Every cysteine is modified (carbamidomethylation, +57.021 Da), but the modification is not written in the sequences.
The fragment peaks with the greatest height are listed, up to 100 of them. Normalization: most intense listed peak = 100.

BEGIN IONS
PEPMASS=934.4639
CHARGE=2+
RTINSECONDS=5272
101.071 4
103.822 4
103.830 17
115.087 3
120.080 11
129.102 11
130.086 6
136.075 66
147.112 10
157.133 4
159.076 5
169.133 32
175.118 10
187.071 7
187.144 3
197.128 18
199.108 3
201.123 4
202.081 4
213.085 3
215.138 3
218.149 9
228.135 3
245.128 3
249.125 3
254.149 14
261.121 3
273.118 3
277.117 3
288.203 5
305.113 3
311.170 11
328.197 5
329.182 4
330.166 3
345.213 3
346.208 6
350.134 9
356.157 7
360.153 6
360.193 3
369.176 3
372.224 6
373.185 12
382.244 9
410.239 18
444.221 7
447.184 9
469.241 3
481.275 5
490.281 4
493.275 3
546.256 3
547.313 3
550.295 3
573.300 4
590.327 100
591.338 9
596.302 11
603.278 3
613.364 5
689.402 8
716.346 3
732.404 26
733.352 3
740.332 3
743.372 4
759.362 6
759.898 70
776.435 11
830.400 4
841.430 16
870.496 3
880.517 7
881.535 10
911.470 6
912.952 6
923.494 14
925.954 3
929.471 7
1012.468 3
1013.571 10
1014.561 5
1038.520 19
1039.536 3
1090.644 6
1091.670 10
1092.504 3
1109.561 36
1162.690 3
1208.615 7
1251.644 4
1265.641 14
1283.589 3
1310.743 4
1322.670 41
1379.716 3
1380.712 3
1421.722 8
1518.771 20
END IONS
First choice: DAYPVGGVADFSVPFQAK (high)
Modified residues: none; Theoretical neutral mass: 1866.9152 Da; Cleavages seen: 16 of 17; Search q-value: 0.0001; Observed mass: 1866.913 Da
Fragment ions: 147.112 y1, 218.149 y2, 346.208 y3, 493.275 y4, 590.327 y5, 689.402 y6, 776.435 y7, 923.494 y8, 1038.520 y9, 1109.561 y10, 1208.615 y11, 1265.641 y12, 1322.670 y13, 1421.722 y14, 1518.771 y15, 759.898 y15++, 841.430 y16++, 187.071 b2, 350.134 b3, 447.184 b4, 546.256 b5, 603.278 b6, 759.362 b8, 830.400 b9, 1092.504 b11, 129.102 y1-H2O, 130.086 y1-NH3, 201.123 y2-NH3, 328.197 y3-H2O, 329.182 y3-NH3, 573.300 y5-NH3, 596.302 y11-NH3++, 159.076 a2, 925.954 precursor-NH3++, 169.133 PV-CO internal, 197.128 PV internal, 228.135 GVA internal, 245.128 PF internal, 254.149 PVG internal, 261.121 YP internal, 311.170 PVGG internal, 360.193 YPV internal, 373.185 PFQ internal, 410.239 PVGGV internal, 444.221 PFQA internal, 481.275 PVGGVA internal, 101.071 immonium Q, 120.080 immonium F, 136.075 immonium Y

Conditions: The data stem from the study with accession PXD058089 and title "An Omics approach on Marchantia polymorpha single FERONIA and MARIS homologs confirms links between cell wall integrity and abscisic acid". Sample source (organism): Marchantia polymorpha. Sample details: run type: fraction series; material: thallus with rhizoids; pooled conditions: Tak-1, Tak-2, Mpfer-1, Mpmri-1; extract: strong cation exchange fractionation; fraction: SCX fraction 5. Digestion of the proteins employed trypsin. Acquired on Q Exactive Plus with HCD.